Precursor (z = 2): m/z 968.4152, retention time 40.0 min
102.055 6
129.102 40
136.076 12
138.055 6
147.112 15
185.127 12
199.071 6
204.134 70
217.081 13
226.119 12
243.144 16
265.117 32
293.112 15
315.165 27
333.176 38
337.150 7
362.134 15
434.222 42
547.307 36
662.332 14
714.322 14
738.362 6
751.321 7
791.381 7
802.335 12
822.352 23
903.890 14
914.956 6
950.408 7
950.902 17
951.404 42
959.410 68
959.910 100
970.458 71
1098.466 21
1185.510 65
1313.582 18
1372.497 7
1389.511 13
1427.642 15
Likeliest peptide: EYSENKSFC[Carbamidomethyl]EDLTEGK (prob. 99%)
Modifications: carbamidomethylation on C9 | Molecular formula: C81H122N20O33S | Precursor mass error: -2.3 ppm | Species: Homo sapiens | Residues whose order the peaks leave open: S3-E4
Interpreted peaks:
959.910 p-NH3 2+
204.134 y2
959.410 p-H2O 2+
1185.510 y10
951.404 y8
434.222 y4
129.102 y1-H2O
333.176 y3
547.307 y5
265.117 a2
315.165 y3-H2O
822.352 y14 2+
1098.466 y9
1313.582 y11
243.144 internal-NK
362.134 b3-H2O
147.112 y1
1427.642 y12
293.112 b2
662.332 y6
903.890 y15 2+
714.322 y12 2+
217.081 internal-SE
1389.511 b11
136.076 immonium Y
802.335 b13 2+
751.321 b6
791.381 y7
1372.497 b11-NH3
102.055 a1
199.071 internal-SE-H2O

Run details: The sample was taken from Homo sapiens. Sample conditions: extract: whole proteome; method: triplex SILAC (light/medium/heavy), basic reversed-phase fractionation, Q Exactive; silac mix: light lenalidomide 1 uM, medium lenalidomide 10 uM, heavy DMSO; fraction: 08. The peptides result from digestion with trypsin. Precursor fragmentation: HCD.